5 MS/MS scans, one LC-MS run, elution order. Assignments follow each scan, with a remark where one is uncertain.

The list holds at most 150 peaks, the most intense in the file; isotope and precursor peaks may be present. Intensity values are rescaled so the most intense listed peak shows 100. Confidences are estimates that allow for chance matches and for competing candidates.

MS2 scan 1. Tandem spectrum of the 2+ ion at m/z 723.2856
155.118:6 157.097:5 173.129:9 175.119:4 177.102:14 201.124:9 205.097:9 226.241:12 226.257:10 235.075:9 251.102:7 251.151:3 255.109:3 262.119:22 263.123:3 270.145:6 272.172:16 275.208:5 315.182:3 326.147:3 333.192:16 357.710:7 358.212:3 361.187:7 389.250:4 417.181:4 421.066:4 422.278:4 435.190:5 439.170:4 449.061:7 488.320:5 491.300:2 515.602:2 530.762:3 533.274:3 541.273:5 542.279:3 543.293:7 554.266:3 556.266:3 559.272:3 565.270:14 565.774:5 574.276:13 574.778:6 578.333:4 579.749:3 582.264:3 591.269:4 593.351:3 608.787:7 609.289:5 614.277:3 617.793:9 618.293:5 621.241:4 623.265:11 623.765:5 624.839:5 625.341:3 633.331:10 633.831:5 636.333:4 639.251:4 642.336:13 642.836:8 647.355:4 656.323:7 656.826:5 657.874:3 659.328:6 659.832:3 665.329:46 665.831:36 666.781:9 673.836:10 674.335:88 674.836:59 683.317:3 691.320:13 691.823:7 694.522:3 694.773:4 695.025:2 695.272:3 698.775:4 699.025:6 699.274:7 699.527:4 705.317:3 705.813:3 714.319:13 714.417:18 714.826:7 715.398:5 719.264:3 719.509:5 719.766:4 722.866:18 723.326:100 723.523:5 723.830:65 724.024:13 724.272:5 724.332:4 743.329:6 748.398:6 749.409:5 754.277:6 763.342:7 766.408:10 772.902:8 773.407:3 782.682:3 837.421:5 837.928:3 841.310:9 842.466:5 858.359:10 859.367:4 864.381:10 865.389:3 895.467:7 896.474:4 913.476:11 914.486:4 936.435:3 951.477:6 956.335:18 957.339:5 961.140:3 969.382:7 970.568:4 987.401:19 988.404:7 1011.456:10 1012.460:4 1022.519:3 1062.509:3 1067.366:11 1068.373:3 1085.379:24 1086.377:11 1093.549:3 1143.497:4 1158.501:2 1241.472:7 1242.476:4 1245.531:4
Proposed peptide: GFGVEDSDAES(ph)PR [99%]
Mods: phosphorylation on S11
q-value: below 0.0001
Peak identities: 175.119: y1+, 177.102: a2+, 205.097: b2+, 262.119: b3+, 263.123: b3+ 13C, 272.172: y2+, 333.192: a4+, 361.187: b4+, 439.170: y3+, 541.273: y5-H3PO4+, 542.279: y5-H3PO4+ 13C, 621.241: y11++, 639.251: y5+, 694.773: y12++, 695.272: y12++ 13C, 743.329: y7-H3PO4+, 754.277: y6+, 841.310: y7+, 858.359: y8-H3PO4+, 859.367: y8-H3PO4+ 13C, 956.335: y8+, 957.339: y8+ 13C, 987.401: y9-H3PO4+, 988.404: y9-H3PO4+ 13C, 1067.366: y9-H2O+, 1068.373: y9-H2O+ 13C, 1085.379: y9+, 1086.377: y9+ 13C, 1143.497: y11-H3PO4+, 1241.472: y11+, 1242.476: y11+ 13C

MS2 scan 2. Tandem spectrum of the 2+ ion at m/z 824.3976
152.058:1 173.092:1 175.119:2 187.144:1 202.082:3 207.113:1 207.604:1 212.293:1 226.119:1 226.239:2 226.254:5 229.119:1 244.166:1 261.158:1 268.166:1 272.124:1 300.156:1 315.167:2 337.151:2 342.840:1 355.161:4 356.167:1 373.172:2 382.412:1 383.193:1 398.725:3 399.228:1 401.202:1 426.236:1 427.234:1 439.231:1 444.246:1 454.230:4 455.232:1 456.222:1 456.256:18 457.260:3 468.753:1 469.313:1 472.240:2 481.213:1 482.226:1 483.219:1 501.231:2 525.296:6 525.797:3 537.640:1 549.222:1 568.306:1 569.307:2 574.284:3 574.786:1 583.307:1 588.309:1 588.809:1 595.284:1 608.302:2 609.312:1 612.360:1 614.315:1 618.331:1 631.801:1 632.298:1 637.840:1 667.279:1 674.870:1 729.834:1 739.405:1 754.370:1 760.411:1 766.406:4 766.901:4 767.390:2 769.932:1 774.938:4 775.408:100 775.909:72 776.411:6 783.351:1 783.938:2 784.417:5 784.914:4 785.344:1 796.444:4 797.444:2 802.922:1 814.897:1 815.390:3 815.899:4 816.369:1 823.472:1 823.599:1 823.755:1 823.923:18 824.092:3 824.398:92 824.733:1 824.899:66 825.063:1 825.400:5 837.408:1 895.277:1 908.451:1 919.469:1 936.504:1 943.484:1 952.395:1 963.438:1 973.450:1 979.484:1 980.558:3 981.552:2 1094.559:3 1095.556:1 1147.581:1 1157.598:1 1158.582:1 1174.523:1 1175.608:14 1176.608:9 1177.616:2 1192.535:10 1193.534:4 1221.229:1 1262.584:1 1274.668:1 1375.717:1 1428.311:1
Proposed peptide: SNIADLAS(ph)PSRPPSR [99%]
Mods: phosphorylation on S8
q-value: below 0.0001
Peak identities: 175.119: y1+, 202.082: b2+, 229.119: int DL, 300.156: int IAD, 315.167: b3+, 398.725: y7++, 399.228: y7++ 13C, 439.231: y4-NH3+, 456.256: y4+, 457.260: y4+ 13C, 468.753: y9-H3PO4++, 482.226: y8++, 483.219: b5-H2O+, 501.231: b5+, 525.296: y10-H3PO4++, 525.797: y10-H3PO4++ 13C, 574.284: y10++, 574.786: y10++ 13C, 612.360: y5+, 614.315: b6+, 618.331: y12-H3PO4++, 631.801: y11++, 674.870: y13-H3PO4++, 754.370: b8-H3PO4+, 775.408: precursor-H3PO4++, 775.909: precursor-H3PO4++ 13C, 776.411: precursor-H3PO4++ 13C2, 796.444: y7+, 797.444: y7+ 13C, 815.390: precursor-H2O++, 815.899: precursor-H2O++ 13C, 824.398: precursor++, 824.899: precursor++ 13C, 825.400: precursor++ 13C2, 936.504: y9-H3PO4+, 963.438: y8+, 1094.559: b11-H3PO4+, 1095.556: b11-H3PO4+ 13C, 1174.523: b11-H2O+, 1192.535: b11+, 1193.534: b11+ 13C, 1262.584: y11+

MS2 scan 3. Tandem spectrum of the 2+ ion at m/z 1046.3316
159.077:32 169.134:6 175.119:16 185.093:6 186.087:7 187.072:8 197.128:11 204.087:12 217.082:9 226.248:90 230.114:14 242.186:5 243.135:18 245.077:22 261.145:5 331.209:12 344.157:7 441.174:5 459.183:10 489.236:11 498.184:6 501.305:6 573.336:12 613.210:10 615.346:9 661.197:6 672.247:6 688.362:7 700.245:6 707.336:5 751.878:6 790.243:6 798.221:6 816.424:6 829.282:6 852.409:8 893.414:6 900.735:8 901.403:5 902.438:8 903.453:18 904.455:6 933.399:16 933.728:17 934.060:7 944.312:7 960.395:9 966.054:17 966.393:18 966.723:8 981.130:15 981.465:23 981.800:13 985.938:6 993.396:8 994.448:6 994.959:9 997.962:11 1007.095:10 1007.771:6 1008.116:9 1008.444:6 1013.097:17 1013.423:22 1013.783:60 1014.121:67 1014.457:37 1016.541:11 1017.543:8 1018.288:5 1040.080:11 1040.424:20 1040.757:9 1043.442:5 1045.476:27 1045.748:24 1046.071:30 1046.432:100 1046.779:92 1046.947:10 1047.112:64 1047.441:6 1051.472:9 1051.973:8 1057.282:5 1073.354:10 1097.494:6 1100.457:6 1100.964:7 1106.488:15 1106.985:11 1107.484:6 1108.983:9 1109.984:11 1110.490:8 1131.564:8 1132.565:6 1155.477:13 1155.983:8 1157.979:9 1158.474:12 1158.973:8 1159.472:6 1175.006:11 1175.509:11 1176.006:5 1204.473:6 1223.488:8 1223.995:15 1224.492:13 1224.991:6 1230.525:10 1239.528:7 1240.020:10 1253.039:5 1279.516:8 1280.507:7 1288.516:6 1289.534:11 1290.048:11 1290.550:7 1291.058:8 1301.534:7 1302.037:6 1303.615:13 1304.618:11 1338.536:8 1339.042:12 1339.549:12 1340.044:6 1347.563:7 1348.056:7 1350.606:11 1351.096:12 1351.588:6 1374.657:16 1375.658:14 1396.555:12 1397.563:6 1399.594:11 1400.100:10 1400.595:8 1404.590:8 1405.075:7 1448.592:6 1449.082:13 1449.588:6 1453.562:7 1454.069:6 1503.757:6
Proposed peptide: (pyro)-QSSET(ph)DSEDEEDDDADEL [40%]; or (pyro)-QSS(ph)ETDSEDEEDDDADEL [20%]; or (pyro)-QSSETDS(ph)EDEEDDDADEL [20%]; or (pyro)-QS(ph)SETDSEDEEDDDADEL [10%]
Positional isomers that this scan does not fully resolve.
Peak identities, taking the likeliest candidate: 243.135: y2-H2O+, 261.145: y2+, 498.184: b5-H3PO4+, 613.210: b6-H3PO4+, 700.245: b7-H3PO4+, 798.221: b7+, 829.282: b8-H3PO4+, 944.312: b9-H3PO4+, 1073.354: b10-H3PO4+

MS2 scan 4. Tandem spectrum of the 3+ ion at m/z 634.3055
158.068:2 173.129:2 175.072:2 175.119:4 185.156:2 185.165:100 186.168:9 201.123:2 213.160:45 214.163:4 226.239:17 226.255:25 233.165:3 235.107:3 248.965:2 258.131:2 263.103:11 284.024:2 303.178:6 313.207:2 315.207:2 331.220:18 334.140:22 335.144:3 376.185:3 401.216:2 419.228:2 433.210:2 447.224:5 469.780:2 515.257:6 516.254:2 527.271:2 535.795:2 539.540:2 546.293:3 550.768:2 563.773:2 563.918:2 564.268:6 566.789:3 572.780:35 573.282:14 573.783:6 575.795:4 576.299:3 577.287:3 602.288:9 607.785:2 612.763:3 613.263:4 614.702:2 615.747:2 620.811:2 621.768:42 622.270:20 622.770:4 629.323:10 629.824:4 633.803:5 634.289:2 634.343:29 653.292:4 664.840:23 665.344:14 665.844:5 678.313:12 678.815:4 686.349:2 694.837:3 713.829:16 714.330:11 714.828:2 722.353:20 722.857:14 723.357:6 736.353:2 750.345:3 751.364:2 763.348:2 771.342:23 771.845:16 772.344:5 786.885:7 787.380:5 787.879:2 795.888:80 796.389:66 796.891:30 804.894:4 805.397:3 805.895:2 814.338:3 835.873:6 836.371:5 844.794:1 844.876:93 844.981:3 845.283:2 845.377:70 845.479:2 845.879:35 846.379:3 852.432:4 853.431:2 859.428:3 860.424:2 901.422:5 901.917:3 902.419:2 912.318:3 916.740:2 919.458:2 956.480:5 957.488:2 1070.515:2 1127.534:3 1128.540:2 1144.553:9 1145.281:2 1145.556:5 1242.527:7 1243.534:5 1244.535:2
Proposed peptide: VIFDALPTSQAT(ph)MDRR [50%]; or VIFDALPTS(ph)QATMDRR [30%]; or VIFDALPT(ph)SQATMDRR [15%]
Positional isomers that this scan does not fully resolve.
Peak identities, taking the likeliest candidate: 175.119: y1+, 185.165: a2+, 186.168: a2+ 13C, 213.160: b2+, 214.163: b2+ 13C, 235.107: int FD-CO, 263.103: int FD, 313.207: y2-H2O+, 331.220: y2+, 334.140: int FDA, 335.144: int FDA 13C, 376.185: int IFD, 447.224: int IFDA, 546.293: b5+, 572.780: y10-H3PO4++, 573.282: y10-H3PO4++ 13C, 573.783: y10-H3PO4++ 13C2, 577.287: y4+, 612.763: y10-H2O++, 613.263: y10-H2O++ 13C, 621.768: y10++, 622.270: y10++ 13C, 622.770: y10++ 13C2, 629.323: y11-H3PO4++, 629.824: y11-H3PO4++ 13C, 664.840: y12-H3PO4++, 665.344: y12-H3PO4++ 13C, 665.844: y12-H3PO4++ 13C2, 678.313: y11++, 678.815: y11++ 13C, 713.829: y12++, 714.330: y12++ 13C, 714.828: y12++ 13C2, 722.353: y13-H3PO4++, 722.857: y13-H3PO4++ 13C, 723.357: y13-H3PO4++ 13C2, 771.342: y13++, 771.845: y13++ 13C, 772.344: y13++ 13C2, 795.888: y14-H3PO4++, 796.389: y14-H3PO4++ 13C, 796.891: y14-H3PO4++ 13C2, 835.873: y14-H2O++, 836.371: y14-H2O++ 13C, 844.876: y14++, 845.377: y14++ 13C, 845.879: y14++ 13C2, 846.379: y14++ 13C3, 852.432: y15-H3PO4++, 859.428: y7-H3PO4+, 860.424: y7-H3PO4+ 13C, 901.422: y15++, 901.917: y15++ 13C, 902.419: y15++ 13C2, 1144.553: y10-H3PO4+, 1145.556: y10-H3PO4+ 13C, 1242.527: y10+, 1243.534: y10+ 13C, 1244.535: y10+ 13C2

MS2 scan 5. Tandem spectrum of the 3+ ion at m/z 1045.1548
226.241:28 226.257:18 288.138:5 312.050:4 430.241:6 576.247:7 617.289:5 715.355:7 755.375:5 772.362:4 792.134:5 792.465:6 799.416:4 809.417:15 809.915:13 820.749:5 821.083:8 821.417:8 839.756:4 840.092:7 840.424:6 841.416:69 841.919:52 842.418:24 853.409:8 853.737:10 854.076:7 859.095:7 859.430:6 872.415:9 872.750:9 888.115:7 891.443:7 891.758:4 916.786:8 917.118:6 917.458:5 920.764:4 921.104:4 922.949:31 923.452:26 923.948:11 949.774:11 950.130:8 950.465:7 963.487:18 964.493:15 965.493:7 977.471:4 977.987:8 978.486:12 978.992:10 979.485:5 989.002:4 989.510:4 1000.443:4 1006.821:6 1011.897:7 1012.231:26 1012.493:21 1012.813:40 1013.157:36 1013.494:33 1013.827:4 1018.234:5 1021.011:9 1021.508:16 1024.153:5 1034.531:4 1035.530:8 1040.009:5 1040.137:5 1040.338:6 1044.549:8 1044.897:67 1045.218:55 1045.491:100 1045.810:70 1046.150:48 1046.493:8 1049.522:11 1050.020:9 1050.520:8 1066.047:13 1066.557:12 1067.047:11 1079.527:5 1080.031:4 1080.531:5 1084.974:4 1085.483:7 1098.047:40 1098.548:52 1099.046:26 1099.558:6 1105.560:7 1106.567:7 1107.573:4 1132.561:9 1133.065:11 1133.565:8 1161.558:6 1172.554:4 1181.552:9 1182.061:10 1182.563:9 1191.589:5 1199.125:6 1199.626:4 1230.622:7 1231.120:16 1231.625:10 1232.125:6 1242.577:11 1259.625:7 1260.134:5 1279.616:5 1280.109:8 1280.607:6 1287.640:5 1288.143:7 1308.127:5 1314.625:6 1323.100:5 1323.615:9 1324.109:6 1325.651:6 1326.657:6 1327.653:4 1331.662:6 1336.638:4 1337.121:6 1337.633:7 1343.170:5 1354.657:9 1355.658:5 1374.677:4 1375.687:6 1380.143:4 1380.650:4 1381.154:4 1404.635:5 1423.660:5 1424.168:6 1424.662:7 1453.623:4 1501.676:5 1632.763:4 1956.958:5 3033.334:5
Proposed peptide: GMVSSGGPVS(ph)PGPVYPGGRPGAGGLM(ox)PGMPGTR [85%]
Mods: phosphorylation on S10 and oxidation on M26
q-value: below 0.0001
Peak identities: 288.138: b3+, 430.241: y4+, 576.247: b7+, 715.355: y7+, 755.375: y16-H2O++, 772.362: b9+, 809.417: y18-CH4SO++, 809.915: y18-CH4SO++ 13C, 841.416: y18++, 841.919: y18++ 13C, 842.418: y18++ 13C2, 922.949: y19++, 923.452: y19++ 13C, 923.948: y19++ 13C2, 963.487: y20-H2O++, 1012.493: precursor-H3PO4+++, 1021.011: y21++, 1021.508: y21++ 13C, 1049.522: y22++, 1050.020: y22++ 13C, 1050.520: y22++ 13C2, 1066.047: y23-CH4SO++, 1066.557: y23-CH4SO++ 13C, 1098.047: y23++, 1098.548: y23++ 13C, 1099.046: y23++ 13C2, 1132.561: y24-H3PO4++, 1133.065: y24-H3PO4++ 13C, 1133.565: y24-H3PO4++ 13C2, 1181.552: y24++, 1182.061: y24++ 13C, 1182.563: y24++ 13C2, 1191.589: b14-H3PO4+, 1230.622: y26-H3PO4++, 1231.120: y26-H3PO4++ 13C, 1231.625: y26-H3PO4++ 13C2, 1232.125: y26-H3PO4++ 13C3, 1279.616: y26++, 1280.109: y26++ 13C, 1280.607: y26++ 13C2, 1287.640: y28-H3PO4++, 1288.143: y28-H3PO4++ 13C, 1308.127: y27++, 1314.625: y14+, 1336.638: y28++, 1354.657: b15-H3PO4+, 1355.658: b15-H3PO4+ 13C, 1374.677: y30-H3PO4++, 1380.143: y29++, 1380.650: y29++ 13C, 1381.154: y29++ 13C2, 1423.660: y30++, 1424.168: y30++ 13C, 1424.662: y30++ 13C2

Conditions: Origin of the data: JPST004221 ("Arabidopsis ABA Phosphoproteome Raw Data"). The specimen is from Arabidopsis thaliana. Conditions of this sample: strain: Col-0; genotype: wild type; material: root; treatment: abscisic acid (ABA); dose: 50 µM; time: 0 min; extract: phosphopeptide enrichment (HAMMOC). The protein sample was treated with trypsin for digestion. Peptides were fragmented with HCD and the spectra were recorded on Q Exactive.